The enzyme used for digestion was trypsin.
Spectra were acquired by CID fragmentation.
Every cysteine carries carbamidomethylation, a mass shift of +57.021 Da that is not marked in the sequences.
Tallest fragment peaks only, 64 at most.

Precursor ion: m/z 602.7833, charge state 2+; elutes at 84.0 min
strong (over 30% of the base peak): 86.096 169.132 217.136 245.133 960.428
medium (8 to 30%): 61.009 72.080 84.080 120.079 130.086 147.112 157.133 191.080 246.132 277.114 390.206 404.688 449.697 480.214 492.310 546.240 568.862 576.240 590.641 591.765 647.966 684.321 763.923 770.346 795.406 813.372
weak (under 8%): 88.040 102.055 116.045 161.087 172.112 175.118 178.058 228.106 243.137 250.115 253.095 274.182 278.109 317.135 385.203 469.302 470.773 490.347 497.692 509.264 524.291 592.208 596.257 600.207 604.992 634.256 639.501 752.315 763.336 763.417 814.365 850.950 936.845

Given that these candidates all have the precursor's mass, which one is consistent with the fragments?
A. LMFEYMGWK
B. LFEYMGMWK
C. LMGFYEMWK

Which one? A, LMFEYMGWK. b and y ion matches: 7 for A, 3 for B and 4 for C.

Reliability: almost certain
Ion assignments: [(84.080, "immonium K-NH3"), (86.096, "immonium L/I"), (102.055, "immonium E"), (120.079, "immonium F"), (130.086, "y1-NH3"), (147.112, "y1"), (217.136, "a2"), (245.133, "b2"), (390.206, "y3"), (546.240, "y8++"), (684.321, "y5"), (813.372, "y6"), (960.428, "y7")]